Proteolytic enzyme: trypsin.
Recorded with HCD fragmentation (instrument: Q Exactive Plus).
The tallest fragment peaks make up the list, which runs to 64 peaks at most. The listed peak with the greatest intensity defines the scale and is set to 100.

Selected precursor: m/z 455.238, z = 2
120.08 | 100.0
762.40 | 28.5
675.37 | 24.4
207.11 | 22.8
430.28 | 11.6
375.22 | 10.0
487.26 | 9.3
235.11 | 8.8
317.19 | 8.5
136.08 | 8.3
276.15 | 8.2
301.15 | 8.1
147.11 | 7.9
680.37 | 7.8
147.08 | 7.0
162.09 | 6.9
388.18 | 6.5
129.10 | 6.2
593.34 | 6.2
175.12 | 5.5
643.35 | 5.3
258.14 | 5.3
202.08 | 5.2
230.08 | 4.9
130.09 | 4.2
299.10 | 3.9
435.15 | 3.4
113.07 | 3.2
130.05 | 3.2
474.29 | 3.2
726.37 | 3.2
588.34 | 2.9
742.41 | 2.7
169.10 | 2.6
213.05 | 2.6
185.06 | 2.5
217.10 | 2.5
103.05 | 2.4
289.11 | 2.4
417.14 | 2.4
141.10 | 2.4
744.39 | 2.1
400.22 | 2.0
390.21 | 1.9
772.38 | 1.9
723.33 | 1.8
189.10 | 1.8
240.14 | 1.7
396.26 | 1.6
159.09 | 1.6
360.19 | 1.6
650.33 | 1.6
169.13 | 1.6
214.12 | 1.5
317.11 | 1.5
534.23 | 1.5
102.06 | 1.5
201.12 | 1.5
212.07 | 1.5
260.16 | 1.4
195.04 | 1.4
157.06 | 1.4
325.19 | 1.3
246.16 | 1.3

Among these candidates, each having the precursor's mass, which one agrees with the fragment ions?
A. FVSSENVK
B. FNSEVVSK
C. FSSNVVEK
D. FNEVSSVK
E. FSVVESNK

It is C, FSSNVVEK. Matches (b and y ions) = 2 for A, 2 for B, 8 for C, 3 for D and 4 for E.

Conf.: high
Peak annotations: y1 (147.11); y2 (276.15); y3 (375.22); y4 (474.29); y5 (588.34); y6 (675.37); y7 (762.40); b2 (235.11); y1-H2O (129.10); y1-NH3 (130.09); y2-H2O (258.14); y7-H2O (744.39); b2-H2O (217.10); a2 (207.11); internal SN (202.08); internal NV (214.12); internal SSN (289.11); internal SNV (301.15); internal SSNV (388.18); internal SNVV (400.22); imm E (102.06); imm F (120.08)
Likely interfering peptide: DNSYIAAR (2+), giving y1 (175.12); b2 (230.08); y2 (246.16); b3 (317.11); y3 (317.19); y4 (430.28); y5 (593.34); y6 (680.37)